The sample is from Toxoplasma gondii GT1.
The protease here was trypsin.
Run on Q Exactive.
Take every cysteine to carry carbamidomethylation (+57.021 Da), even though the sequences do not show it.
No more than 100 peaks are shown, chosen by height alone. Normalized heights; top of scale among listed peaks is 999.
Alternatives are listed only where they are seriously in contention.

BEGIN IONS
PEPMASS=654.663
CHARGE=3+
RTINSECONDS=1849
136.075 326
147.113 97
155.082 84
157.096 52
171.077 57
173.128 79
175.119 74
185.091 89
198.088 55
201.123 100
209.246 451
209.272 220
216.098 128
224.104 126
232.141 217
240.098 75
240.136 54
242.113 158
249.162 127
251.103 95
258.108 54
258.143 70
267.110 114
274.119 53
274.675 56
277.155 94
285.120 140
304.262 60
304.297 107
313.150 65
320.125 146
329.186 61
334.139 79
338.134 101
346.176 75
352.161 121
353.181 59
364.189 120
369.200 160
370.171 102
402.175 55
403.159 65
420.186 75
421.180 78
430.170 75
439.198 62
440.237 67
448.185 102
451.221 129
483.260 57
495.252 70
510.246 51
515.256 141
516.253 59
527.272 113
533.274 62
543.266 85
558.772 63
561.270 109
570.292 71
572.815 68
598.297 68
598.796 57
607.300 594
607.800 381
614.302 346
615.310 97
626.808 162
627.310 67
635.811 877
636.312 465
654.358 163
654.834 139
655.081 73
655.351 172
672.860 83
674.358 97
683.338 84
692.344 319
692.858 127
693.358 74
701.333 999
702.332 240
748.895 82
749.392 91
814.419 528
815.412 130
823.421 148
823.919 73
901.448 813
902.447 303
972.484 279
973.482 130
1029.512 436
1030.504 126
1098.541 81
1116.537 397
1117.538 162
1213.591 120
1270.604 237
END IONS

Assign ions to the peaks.
175.12 y1 +R
232.14 y2 +G
369.20 y3 +H
440.24 y4 +A
527.27 y5 +S
614.30 y6 +S
701.33 y7 +S
814.42 y8 +L
901.45 y9 +S
451.22 y9++
972.48 y10 +A
1029.51 y11 +G
515.26 y11++
1116.54 y12 +S
558.77 y12++
1213.59 y13 +P
607.30 y13++
1270.60 y14 +G
635.81 y14++
692.34 y15++ +L
748.90 y16++ +L
216.10 b3 +GAS
749.39 b8
510.25 y5-NH3
1098.54 y12-H2O
598.30 y13-H2O++
626.81 y14-H2O++
198.09 b3-H2O
285.12 b4-H2O
448.19 b5-H2O
561.27 b6-H2O
674.36 b7-H2O
155.08 internal GP
157.10 internal PS-CO
173.13 internal SL-CO
185.09 internal PS
201.12 internal SL
224.10 internal GPS-H2O
242.11 internal GPS
249.16 internal YL-CO
251.10 internal SY
277.16 internal YL
313.15 internal PSGA
320.13 internal SSY-H2O
338.13 internal SSY
346.18 internal SYL-H2O
364.19 internal SYL
136.08 immonium Y
598.80 y13-H2O++ iso1
607.80 y13++ iso1
615.31 y6 iso1
627.31 y14-H2O++ iso1
636.31 y14++ iso1
702.33 y7 iso1
902.45 y9 iso1
973.48 y10 iso1
1117.54 y12 iso1

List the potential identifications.
GASSYLLGPSGASLSSSAHGR [0.99]

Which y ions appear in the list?
y1, y2, y3, y4, y5, y6, y7, y8, y9, y10, y11, y12, y13, y14, y15 and y16.

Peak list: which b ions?
b3 and b8.

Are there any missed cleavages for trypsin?
Count: 0.